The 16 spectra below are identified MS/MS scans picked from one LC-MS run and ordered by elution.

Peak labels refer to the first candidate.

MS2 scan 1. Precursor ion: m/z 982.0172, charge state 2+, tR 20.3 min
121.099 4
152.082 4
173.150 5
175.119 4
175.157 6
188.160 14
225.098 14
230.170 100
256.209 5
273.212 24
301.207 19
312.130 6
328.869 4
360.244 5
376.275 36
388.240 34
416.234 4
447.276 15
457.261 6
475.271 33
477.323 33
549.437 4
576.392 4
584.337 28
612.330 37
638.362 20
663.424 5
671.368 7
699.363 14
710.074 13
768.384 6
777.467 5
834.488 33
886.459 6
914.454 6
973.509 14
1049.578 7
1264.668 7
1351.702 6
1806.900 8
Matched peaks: y(1) +K(+229.16) at 376.275, y(2) +T at 477.323, y(3) +V at 576.392, y(4) +S at 663.424, y(6) +GG at 777.467, y(7) +G at 834.488, y(9) +SQ at 1049.578, y(11) +SQ at 1264.668, y(12) +S at 1351.702, b(1) +(+229.16)-A at 301.207, b(2) +S at 388.240, b(3) +S at 475.271, b(4) +H at 612.330, b(5) +S at 699.363, b(7) +SQ at 914.454, b(3)-H2O at 457.261, b(6)-H2O at 768.384, a(1) at 273.212, a(2) at 360.244, a(3) at 447.276, a(4) at 584.337, a(5) at 671.368, a(7) at 886.459, precursor-NH3^2+ at 973.509, internal SH at 225.098, internal SSH at 312.130, whole tag at 230.170
Call: (+229.16)-ASSHSSQSQGGGSVTK(+229.16) - confident

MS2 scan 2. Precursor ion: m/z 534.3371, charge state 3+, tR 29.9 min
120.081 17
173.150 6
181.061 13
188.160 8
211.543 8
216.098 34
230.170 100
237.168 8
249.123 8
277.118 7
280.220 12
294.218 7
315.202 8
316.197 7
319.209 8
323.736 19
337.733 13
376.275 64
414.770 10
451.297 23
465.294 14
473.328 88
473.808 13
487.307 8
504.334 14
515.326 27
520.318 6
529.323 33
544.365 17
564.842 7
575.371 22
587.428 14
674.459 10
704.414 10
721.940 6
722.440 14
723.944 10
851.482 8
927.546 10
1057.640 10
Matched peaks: y(1) +K(+229.16) at 376.275, y(2) +P at 473.328, y(2)^2+ at 237.168, y(3) +A at 544.365, y(7) at 927.546, b(1) +(+229.16)-K(+229.16) at 587.428, b(1)^2+ at 294.218, b(2) +S at 674.459, b(2)^2+ at 337.733, b(4)^2+ +PG at 414.770, b(5)^2+ +T at 465.294, b(6) +Q at 1057.640, b(6)^2+ at 529.323, b(7)^2+ +A at 564.842, b(6)-H2O^2+ at 520.318, whole tag at 230.170
Call: (+229.16)-K(+229.16)SPGTQAPK(+229.16) - confident

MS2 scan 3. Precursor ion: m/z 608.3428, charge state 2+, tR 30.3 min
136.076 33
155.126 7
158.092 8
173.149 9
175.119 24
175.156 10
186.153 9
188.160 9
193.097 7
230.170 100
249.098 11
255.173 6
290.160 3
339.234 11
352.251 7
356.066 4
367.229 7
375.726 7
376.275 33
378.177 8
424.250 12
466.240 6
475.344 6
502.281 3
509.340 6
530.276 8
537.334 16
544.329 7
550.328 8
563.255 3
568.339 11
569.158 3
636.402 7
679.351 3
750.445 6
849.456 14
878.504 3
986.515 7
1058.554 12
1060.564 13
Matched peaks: y(1) +R at 175.119, y(4) +AGY at 466.240, y(6) +VN at 679.351, y(8) +GL at 849.456, b(1) +(+229.16)-H at 367.229, b(2) +G at 424.250, b(3) +L at 537.334, b(4) +V at 636.402, b(5) +N at 750.445, b(5)^2+ at 375.726, b(7) +AG at 878.504, y(1)-NH3 at 158.092, y(3)-NH3 at 378.177, y(5)-NH3 at 563.255, a(1) at 339.234, a(3) at 509.340, immonium Y at 136.076, whole tag at 230.170
Call: (+229.16)-HGLVNAGYR - confident

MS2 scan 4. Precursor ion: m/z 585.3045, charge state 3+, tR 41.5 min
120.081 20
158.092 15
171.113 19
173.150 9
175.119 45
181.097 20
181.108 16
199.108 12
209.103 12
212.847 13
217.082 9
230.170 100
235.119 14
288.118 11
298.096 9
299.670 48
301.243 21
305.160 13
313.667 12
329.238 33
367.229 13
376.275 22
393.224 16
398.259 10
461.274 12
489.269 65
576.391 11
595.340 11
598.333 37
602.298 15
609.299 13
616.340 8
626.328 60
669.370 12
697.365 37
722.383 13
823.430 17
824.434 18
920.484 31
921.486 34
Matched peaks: y(1) +R at 175.119, y(3) +AF at 393.224, y(5) +SE at 609.299, y(6) +L at 722.383, y(7) +T at 823.430, y(8) +P at 920.484, b(1) +(+229.16)-V at 329.238, b(2) +C(+57.02) at 489.269, b(3) +H at 626.328, b(3)^2+ at 313.667, b(4) +A at 697.365, y(1)-NH3 at 158.092, y(2)-NH3 at 305.160, a(1) at 301.243, a(2) at 461.274, a(3) at 598.333, a(4) at 669.370, internal PT-CO at 171.113, internal PT-H2O at 181.097, internal HA-CO at 181.108, internal PT at 199.108, internal HA at 209.103, internal SE at 217.082, internal HP at 235.119, internal SEA at 288.118, internal C(+57.02)H at 298.096, immonium F at 120.081, whole tag at 230.170, y(7) iso1 at 824.434, y(8) iso1 at 921.486
Call: (+229.16)-VC(+57.02)HAHPTLSEAFR - confident

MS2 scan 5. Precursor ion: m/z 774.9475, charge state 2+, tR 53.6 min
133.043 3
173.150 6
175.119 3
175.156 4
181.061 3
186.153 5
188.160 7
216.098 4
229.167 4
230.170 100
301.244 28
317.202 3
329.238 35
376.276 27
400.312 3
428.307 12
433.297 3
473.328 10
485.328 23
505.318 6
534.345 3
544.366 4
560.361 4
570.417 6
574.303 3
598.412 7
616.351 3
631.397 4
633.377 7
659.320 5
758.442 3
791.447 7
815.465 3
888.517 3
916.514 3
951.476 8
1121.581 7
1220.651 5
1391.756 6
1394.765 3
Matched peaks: y(1) +K(+229.16) at 376.276, y(2) +E at 505.318, y(3) +Q at 633.377, y(5) +GT at 791.447, y(6) +C(+57.02) at 951.476, y(8) +GI at 1121.581, y(9) +V at 1220.651, b(1) +(+229.16)-V at 329.238, b(2) +V at 428.307, b(3) +G at 485.328, b(4) +I at 598.412, b(5) +C(+57.02) at 758.442, b(6) +G at 815.465, b(7) +T at 916.514, y(3)-NH3 at 616.351, a(1) at 301.244, a(2) at 400.312, a(4) at 570.417, a(7) at 888.517, immonium C(cam) at 133.043, whole tag at 230.170
Call: (+229.16)-VVGIC(+57.02)GTQEK(+229.16) - confident

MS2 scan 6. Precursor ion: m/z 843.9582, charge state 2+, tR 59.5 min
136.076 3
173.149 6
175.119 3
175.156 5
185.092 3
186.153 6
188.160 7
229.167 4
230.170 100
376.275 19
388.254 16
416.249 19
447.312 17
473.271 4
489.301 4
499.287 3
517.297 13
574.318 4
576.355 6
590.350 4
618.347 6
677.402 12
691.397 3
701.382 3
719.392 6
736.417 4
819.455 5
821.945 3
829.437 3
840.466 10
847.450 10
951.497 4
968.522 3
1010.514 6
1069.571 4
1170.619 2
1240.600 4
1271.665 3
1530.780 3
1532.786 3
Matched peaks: y(1) +K(+229.16) at 376.275, y(2) +A at 447.312, y(3) +E at 576.355, y(4) +T at 677.402, y(5) +Y at 840.466, y(6) +Q at 968.522, y(7) +T at 1069.571, y(8) +T at 1170.619, y(9) +T at 1271.665, b(1) +(+229.16)-W at 416.249, b(2) +T at 517.297, b(3) +T at 618.347, b(4) +T at 719.392, b(5) +Q at 847.450, b(6) +Y at 1010.514, b(8) +TE at 1240.600, y(6)-NH3 at 951.497, b(2)-H2O at 499.287, b(4)-H2O at 701.382, b(5)-H2O at 829.437, a(1) at 388.254, a(2) at 489.301, a(3) at 590.350, a(4) at 691.397, a(5) at 819.455, immonium Y at 136.076, whole tag at 230.170
Call: (+229.16)-WTTTQYTEAK(+229.16) - confident

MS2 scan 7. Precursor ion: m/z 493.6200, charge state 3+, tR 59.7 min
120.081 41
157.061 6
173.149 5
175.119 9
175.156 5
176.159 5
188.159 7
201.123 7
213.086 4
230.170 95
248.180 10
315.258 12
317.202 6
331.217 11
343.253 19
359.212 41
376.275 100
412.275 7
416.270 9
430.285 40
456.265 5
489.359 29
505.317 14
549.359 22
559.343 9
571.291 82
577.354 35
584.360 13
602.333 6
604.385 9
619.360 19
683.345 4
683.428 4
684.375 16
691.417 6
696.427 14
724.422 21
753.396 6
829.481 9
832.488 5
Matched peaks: y(1) +R at 175.119, y(5) at 683.345, b(2) +(+229.16)-VS at 416.270, b(4) +PA at 584.360, b(5) +V at 683.428, whole tag at 230.170
Call: (+229.16)-VSPAVIEHLER - fairly confident

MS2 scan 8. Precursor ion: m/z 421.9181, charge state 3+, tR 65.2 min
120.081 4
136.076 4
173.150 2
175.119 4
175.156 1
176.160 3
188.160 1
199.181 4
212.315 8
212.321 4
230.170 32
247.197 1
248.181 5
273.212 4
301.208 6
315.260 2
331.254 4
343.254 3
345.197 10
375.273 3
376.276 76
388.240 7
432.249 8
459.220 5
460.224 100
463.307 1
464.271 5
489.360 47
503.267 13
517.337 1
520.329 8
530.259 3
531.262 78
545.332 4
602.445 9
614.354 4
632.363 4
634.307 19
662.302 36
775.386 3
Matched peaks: y(1) +K(+229.16) at 376.276, y(2) +L at 489.360, y(3) +L at 602.445, b(1) +(+229.16)-D at 345.197, b(2) +D at 460.224, b(3) +A at 531.262, b(4) +M at 662.302, b(5) +L at 775.386, a(3) at 503.267, a(4) at 634.307, whole tag at 230.170
Call: (+229.16)-DDAMLLK(+229.16) - confident

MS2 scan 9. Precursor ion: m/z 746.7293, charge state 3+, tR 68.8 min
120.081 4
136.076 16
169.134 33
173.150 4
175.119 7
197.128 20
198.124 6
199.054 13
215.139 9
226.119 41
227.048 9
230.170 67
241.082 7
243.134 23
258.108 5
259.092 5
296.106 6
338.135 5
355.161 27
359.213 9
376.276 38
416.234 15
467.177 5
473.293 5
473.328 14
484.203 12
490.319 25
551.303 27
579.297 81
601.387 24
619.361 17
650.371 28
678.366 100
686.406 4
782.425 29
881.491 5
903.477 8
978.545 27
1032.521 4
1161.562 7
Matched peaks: y(1) +K(+229.16) at 376.276, y(2) +N at 490.319, y(3) +E at 619.361, y(4) +Y at 782.425, y(5) +V at 881.491, y(6) +P at 978.545, b(1) +(+229.16)-E at 359.213, b(2) +G at 416.234, b(3) +Y at 579.297, b(4) +V at 678.366, b(6) +PQ at 903.477, b(7) +E at 1032.521, b(8) +E at 1161.562, y(2)-NH3 at 473.293, a(3) at 551.303, a(4) at 650.371, internal VP-CO at 169.134, internal VP at 197.128, internal PQ-CO at 198.124, internal PQ at 226.119, internal EE-H2O at 241.082, internal QE at 258.108, internal EE at 259.092, internal PQE at 355.161, internal PQEE at 484.203, immonium Y at 136.076, whole tag at 230.170
Call: (+229.16)-EGYVPQEEVPVYENK(+229.16) - confident

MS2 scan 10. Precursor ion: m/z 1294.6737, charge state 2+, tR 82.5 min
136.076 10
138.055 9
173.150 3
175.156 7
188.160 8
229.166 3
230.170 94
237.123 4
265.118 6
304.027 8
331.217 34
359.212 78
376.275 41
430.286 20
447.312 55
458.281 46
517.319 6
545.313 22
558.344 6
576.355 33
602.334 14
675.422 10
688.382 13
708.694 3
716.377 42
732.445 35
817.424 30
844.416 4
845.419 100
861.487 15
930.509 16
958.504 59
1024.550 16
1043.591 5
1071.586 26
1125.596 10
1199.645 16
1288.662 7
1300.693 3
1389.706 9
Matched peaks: y(1) +K(+229.16) at 376.275, y(2) +A at 447.312, y(3) +E at 576.355, y(4) +V at 675.422, y(5) +G at 732.445, y(6) +E at 861.487, y(7) +Y at 1024.550, y(8) +T at 1125.596, y(9) +Y at 1288.662, y(10) +T at 1389.706, b(1) +(+229.16)-E at 359.212, b(2) +V at 458.281, b(3) +S at 545.313, b(4) +G at 602.334, b(5) +N at 716.377, b(6) +E at 845.419, b(7) +L at 958.504, b(8) +I at 1071.586, b(9) +Q at 1199.645, b(10) +T at 1300.693, y(3)-H2O at 558.344, a(1) at 331.217, a(2) at 430.286, a(3) at 517.319, a(5) at 688.382, a(6) at 817.424, a(7) at 930.509, a(8) at 1043.591, internal TY-CO at 237.123, internal TY at 265.118, immonium Y at 136.076, whole tag at 230.170
Call: (+229.16)-EVSGNELIQTYTYEGVEAK(+229.16) - confident

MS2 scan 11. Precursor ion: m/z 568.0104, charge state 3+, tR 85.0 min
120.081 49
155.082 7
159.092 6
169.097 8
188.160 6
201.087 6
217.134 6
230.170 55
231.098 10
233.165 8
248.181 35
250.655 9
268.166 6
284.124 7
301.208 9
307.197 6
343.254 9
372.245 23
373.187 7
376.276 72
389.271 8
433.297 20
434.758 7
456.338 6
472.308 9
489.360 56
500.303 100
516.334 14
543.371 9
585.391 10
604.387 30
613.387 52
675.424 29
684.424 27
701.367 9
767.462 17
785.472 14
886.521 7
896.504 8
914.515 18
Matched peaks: y(1) +K(+229.16) at 376.276, y(2) +I at 489.360, y(3) +D at 604.387, y(4) +A at 675.424, b(1) +(+229.16)-A at 301.208, b(2) +A at 372.245, b(3) +Q at 500.303, b(4) +L at 613.387, b(5) +A at 684.424, b(6) +T at 785.472, b(7) +E at 914.515, b(6)-H2O at 767.462, b(7)-H2O at 896.504, a(3) at 472.308, a(4) at 585.391, a(7) at 886.521, internal TE at 231.098, whole tag at 230.170
Call: (+229.16)-AAQLATEIADIK(+229.16) - confident

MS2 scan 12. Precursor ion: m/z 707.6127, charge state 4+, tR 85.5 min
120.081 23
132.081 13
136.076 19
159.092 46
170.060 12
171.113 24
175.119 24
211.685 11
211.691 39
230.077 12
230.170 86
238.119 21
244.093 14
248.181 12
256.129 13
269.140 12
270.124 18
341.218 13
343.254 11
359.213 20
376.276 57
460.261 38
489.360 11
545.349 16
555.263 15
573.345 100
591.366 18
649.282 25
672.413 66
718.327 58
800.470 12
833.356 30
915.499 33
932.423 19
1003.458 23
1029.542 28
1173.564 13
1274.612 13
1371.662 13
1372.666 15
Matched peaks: y(1) +R at 175.119, y(4) +HNE at 555.263, y(5) +Y at 718.327, y(6) +D at 833.356, y(7) +V at 932.423, y(8) +A at 1003.458, y(10) +GL at 1173.564, y(11) +T at 1274.612, y(12) +P at 1371.662, b(1) +(+229.16)-E at 359.213, b(2) +T at 460.261, b(3) +L at 573.345, b(4) +V at 672.413, b(5) +Q at 800.470, b(6) +D at 915.499, b(7) +N at 1029.542, a(3) at 545.349, internal GL at 171.113, internal DN at 230.077, internal PTG-H2O at 238.119, internal QD at 244.093, internal PTG at 256.129, internal LVQ at 341.218, immonium Y at 136.076, immonium W at 159.092, whole tag at 230.170, y(12) iso1 at 1372.666
Call: (+229.16)-ETLVQDNIQWPTGLAVDYHNER - confident

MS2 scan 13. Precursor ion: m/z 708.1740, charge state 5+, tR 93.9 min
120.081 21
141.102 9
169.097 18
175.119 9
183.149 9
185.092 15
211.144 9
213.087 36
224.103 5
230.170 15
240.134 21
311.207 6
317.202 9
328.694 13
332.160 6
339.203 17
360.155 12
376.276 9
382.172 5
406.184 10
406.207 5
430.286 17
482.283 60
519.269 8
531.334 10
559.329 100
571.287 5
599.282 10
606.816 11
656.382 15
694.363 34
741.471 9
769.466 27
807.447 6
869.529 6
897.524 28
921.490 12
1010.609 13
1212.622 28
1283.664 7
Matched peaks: y(1) +R at 175.119, y(4) +HGL at 482.283, y(6) +PD at 694.363, y(7) +I at 807.447, y(8) +N at 921.490, y(11) +PGH at 1212.622, y(11)^2+ at 606.816, y(12) +A at 1283.664, b(1) +(+229.16)-S at 317.202, b(2) +L at 430.286, b(3) +E at 559.329, b(4) +P at 656.382, b(5) +L at 769.466, b(6) +Q at 897.524, b(7) +L at 1010.609, a(3) at 531.334, a(5) at 741.471, a(6) at 869.529, internal PA-CO at 141.102, internal PA at 169.097, internal PL-CO at 183.149, internal PS at 185.092, internal PL at 211.144, internal PD at 213.087, internal PAA at 240.134, internal PLQ at 339.203, internal PDF at 360.155, internal PGHN at 406.184, internal PGHNI at 519.269, internal PSAFAP at 571.287, internal PDFPAA at 599.282, immonium F at 120.081, whole tag at 230.170
Call: (+229.16)-SLEPLQLPDFPAAVSGPSAFAPGHNIPDHGLR - fairly confident

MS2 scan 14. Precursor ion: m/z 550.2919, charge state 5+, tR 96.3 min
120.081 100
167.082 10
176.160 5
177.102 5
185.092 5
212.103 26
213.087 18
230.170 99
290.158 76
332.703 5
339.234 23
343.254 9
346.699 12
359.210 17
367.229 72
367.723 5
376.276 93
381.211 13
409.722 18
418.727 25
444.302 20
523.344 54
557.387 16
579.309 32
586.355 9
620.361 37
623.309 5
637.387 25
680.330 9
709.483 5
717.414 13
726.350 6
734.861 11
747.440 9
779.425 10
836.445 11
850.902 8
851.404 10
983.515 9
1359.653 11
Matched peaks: y(1) +K(+229.16) at 376.276, y(2) +F at 523.344, y(3) +N at 637.387, y(4)^2+ +P at 367.723, b(1) +(+229.16)-H at 367.229, b(3) +PD at 579.309, b(3)^2+ at 290.158, b(4)^2+ +L at 346.699, b(5) +S at 779.425, b(6) +G at 836.445, b(6)^2+ at 418.727, b(7) +F at 983.515, b(9)^2+ +FD at 623.309, b(10) +N at 1359.653, b(10)^2+ at 680.330, b(13)^2+ +HFG at 850.902, y(3)-NH3 at 620.361, y(4)-NH3 at 717.414, y(4)-NH3^2+ at 359.210, b(5)-H2O^2+ at 381.211, b(6)-H2O^2+ at 409.722, a(1) at 339.234, internal SP-H2O at 167.082, internal SP at 185.092, internal PN at 212.103, internal PD at 213.087, immonium F at 120.081, whole tag at 230.170, b(13)^2+ iso1 at 851.404
Call: (+229.16)-HPDLSGFFDNHFGLISPNFK(+229.16) - confident

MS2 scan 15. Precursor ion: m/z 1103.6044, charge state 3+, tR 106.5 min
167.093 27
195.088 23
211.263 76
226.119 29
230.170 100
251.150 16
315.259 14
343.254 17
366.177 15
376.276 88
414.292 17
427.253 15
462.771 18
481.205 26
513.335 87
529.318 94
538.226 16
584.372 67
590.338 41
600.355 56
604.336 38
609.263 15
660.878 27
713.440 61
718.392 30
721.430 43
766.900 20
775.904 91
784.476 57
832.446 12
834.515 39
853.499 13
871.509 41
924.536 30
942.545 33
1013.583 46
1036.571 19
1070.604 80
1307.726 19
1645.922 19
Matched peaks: y(1) +K(+229.16) at 376.276, y(2) +H at 513.335, y(3) +A at 584.372, y(4) +H at 721.430, y(5) +L at 834.515, y(7) +SD at 1036.571, y(10) +SAL at 1307.726, y(14) at 1645.922, b(1) +(+229.16)-I at 343.254, b(2) +A at 414.292, b(3) +D at 529.318, b(4) +A at 600.355, b(5) +L at 713.440, b(6) +A at 784.476, b(7) +S at 871.509, b(8) +A at 942.545, b(9) +A at 1013.583, b(10) +G at 1070.604, b(11)^2+ +H at 604.336, b(12)^2+ +L at 660.878, b(13)^2+ +D at 718.392, b(14)^2+ +D at 775.904, b(15)^2+ +L at 832.446, b(7)-H2O at 853.499, b(8)-H2O at 924.536, b(14)-H2O^2+ at 766.900, a(1) at 315.259, internal GH-CO at 167.093, internal GH at 195.088, internal PGA at 226.119, internal HL at 251.150, internal HLD at 366.177, internal HLDD at 481.205, whole tag at 230.170
Call: (+229.16)-IADALASAAGHLDDLPGALSALSDLHAHK(+229.16) - confident

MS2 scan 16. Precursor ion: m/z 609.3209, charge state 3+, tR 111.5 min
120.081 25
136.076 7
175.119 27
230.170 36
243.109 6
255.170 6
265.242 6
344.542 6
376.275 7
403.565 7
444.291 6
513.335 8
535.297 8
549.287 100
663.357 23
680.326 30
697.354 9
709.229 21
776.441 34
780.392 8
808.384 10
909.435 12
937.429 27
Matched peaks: y(1) +R at 175.119, y(4) +NFV at 535.297, y(5) +Q at 663.357, y(6) +I at 776.441, b(3) +(+229.16)-FGD at 549.287, b(4) +M at 680.326, b(5) +Q at 808.384, b(6) +E at 937.429, a(5) at 780.392, a(6) at 909.435, internal QN at 243.109, immonium F at 120.081, whole tag at 230.170
Call: (+229.16)-FGDMQEIIQNFVR - confident

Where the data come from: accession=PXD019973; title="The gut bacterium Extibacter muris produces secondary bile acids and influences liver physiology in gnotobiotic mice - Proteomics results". The sample originates from Mus musculus. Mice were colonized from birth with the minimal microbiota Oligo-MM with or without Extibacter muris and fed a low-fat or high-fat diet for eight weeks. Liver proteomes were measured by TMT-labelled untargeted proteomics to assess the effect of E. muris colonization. Conditions of this sample: material: liver. Cleavage enzyme: trypsin. What were the spectra measured on? Q Exactive HF.